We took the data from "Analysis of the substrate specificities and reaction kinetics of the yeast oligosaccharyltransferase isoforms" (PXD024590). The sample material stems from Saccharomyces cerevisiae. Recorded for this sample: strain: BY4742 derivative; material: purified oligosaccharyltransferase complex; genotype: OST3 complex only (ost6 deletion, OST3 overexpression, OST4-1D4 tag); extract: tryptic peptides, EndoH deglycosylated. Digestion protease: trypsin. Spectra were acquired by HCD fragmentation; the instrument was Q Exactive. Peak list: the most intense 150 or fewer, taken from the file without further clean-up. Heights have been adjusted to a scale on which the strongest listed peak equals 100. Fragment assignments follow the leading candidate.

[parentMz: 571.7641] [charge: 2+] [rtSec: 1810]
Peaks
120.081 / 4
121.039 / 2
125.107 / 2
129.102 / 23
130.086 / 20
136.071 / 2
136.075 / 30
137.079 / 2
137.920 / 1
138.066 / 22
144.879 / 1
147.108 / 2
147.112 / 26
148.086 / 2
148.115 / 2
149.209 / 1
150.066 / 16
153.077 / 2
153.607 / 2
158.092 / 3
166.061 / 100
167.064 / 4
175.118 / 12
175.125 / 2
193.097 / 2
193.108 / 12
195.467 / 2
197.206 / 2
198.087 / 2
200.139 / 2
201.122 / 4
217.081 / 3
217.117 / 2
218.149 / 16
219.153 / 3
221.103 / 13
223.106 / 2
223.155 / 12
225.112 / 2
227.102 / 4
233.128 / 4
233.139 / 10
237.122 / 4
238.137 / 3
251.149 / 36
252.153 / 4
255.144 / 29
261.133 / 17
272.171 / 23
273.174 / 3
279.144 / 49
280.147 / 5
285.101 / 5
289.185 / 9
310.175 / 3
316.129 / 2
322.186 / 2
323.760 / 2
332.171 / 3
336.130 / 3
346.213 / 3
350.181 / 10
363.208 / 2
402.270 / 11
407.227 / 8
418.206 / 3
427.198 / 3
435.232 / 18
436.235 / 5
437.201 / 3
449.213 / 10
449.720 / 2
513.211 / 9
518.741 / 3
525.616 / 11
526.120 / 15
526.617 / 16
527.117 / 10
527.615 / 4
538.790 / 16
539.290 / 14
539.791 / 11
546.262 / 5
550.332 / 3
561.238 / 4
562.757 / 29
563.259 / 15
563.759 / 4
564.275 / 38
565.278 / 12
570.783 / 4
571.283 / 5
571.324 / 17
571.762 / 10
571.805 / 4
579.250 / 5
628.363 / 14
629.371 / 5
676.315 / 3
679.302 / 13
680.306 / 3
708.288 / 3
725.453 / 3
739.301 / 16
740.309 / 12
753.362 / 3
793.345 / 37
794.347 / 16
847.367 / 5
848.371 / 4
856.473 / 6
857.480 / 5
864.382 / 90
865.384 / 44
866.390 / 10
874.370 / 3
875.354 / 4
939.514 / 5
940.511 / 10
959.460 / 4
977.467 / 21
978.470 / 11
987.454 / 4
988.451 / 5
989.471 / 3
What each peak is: b1 = 166.061, y7 = 864.382, b2 = 279.144, y7 M+1 = 865.384, y4 = 564.275, y6 = 793.345, a2 = 251.149, Y immonium = 136.075, p-H2O^2 = 562.757, y2-NH3 = 255.144, y2 = 272.171, a1 = 138.066, y8 = 977.467, y3 = 435.232, b2-H2O = 261.133, y6 M+1 = 794.347, p-H2O^2 M+1 = 563.259, y5 = 679.302, y1 = 175.118, y4 M+1 = 565.278, y8 M+1 = 978.470, y7 M+2 = 866.390, b3 = 350.181, p^2 = 571.762, b2 M+1 = 280.147, b5 = 579.250, y4-H2O = 546.262, y3 M+1 = 436.235, b1 M+1 = 167.064, b5-H2O = 561.238, a2 M+1 = 252.153, p-H2O^2 M+2 = 563.759, y8-H2O = 959.460, b6 = 708.288, y5 M+1 = 680.306, y1-NH3 = 158.092, b3-H2O = 332.171, y2 M+1 = 273.174, y3-NH3 = 418.206, a3 = 322.186, Y immonium M+1 = 137.079
Putative peptide: (+27.99)-HLANDEYPR (0.90)
Mods: formylation on the N-terminus
Calculated mass: 1141.5152 Da
Precursor error: -1.4 ppm
Species: Saccharomyces cerevisiae
Measured neutral mass: 1141.514 Da
Stretches of unproven order: none